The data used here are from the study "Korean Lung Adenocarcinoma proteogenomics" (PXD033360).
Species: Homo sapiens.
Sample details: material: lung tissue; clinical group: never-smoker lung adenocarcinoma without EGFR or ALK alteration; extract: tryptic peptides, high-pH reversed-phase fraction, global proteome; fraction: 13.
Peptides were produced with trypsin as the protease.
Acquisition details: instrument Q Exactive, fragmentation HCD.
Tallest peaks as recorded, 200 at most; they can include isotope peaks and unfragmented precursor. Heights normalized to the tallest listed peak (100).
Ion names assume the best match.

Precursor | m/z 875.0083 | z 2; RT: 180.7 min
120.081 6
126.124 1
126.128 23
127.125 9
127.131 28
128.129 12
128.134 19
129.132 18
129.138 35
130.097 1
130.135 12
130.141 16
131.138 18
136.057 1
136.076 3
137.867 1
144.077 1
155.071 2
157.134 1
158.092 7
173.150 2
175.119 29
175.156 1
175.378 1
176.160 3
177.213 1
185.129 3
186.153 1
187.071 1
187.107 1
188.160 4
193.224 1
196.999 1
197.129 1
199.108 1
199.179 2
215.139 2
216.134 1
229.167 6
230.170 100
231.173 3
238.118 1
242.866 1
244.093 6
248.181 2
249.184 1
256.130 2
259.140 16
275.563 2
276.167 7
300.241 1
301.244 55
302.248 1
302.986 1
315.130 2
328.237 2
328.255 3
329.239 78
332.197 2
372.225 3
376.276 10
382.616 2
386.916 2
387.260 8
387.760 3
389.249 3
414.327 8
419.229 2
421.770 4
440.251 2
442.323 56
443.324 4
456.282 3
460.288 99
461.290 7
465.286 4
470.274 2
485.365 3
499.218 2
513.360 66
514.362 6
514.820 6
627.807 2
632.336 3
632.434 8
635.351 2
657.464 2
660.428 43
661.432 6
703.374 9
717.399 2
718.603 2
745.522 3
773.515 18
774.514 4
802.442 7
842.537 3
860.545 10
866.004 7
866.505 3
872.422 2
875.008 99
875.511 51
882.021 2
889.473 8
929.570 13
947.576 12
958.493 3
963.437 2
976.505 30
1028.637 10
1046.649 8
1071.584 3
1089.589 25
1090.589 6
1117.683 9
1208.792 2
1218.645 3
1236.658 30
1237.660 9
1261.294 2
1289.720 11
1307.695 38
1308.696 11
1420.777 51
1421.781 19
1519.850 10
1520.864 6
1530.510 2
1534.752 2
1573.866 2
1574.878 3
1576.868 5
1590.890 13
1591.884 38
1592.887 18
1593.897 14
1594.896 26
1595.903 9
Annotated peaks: 175.119 y(1) +R | 276.167 y(2) +T | 389.249 y(3) +L | 460.288 y(4) +A | 632.336 y(6) +GD | 703.374 y(7) +A | 802.442 y(8) +V | 889.473 y(9) +S | 976.505 y(10) +S | 1089.589 y(11) +L | 1236.658 y(12) +F | 1307.695 y(13) +A | 1420.777 y(14) +L | 329.239 b(1) +[+229.1629]-V | 442.323 b(2) +L | 513.360 b(3) +A | 660.428 b(4) +F | 773.515 b(5) +L | 860.545 b(6) +S | 947.576 b(7) +S | 1046.649 b(8) +V | 1117.683 b(9) +A | 1289.720 b(11) +GD | 158.092 y(1)-NH3 | 259.140 y(2)-NH3 | 372.225 y(3)-NH3 | 958.493 y(10)-H2O | 1071.584 y(11)-H2O | 1218.645 y(12)-H2O | 842.537 b(6)-H2O | 929.570 b(7)-H2O | 1028.637 b(8)-H2O | 301.244 a(1) | 414.327 a(2) | 485.365 a(3) | 632.434 a(4) | 745.522 a(5) | 866.004 precursor-H2O²⁺ | 875.008 precursor²⁺ | 157.134 int LA-CO | 185.129 int LA | 187.071 int DA | 187.107 int SV | 197.129 int LT-H2O | 215.139 int LT | 244.093 int AGD | 315.130 int AGDA | 332.197 int LAF | 419.229 int AFLS | 120.081 imm(F) | 230.170 intact tag | 126.124 reporter ion | 126.128 reporter ion | 127.125 reporter ion | 127.131 reporter ion | 128.129 reporter ion | 128.134 reporter ion | 129.132 reporter ion | 129.138 reporter ion | 130.135 reporter ion | 130.141 reporter ion | 131.138 reporter ion | 231.173 intact tag iso1 | 302.248 a(1) iso1 | 443.324 b(2) iso1 | 461.290 y(4) iso1 | 514.362 b(3) iso1 | 661.432 b(4) iso1 | 774.514 b(5) iso1 | 866.505 precursor-H2O²⁺ iso1 | 875.511 precursor²⁺ iso1 | 1090.589 y(11) iso1 | 1237.660 y(12) iso1 | 1308.696 y(13) iso1 | 1421.781 y(14) iso1
Suggested sequence: [+229.1629]-VLAFLSSVAGDALTR
Posterior probability: 0.99
Modified residues: a TMT 6/10/11-plex tag on the N-terminus | Elemental formula: C76[13C]4H134N19[15N]O23 | Calculated monoisotopic mass: 1748.0035 Da | Share of listed intensity explained: 83% | Bond coverage: 13 of 14 | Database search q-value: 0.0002 | Protein match: Stalled ribosome sensor GCN1 (GCN1, Q92616) | Observed mass: 1748.002 Da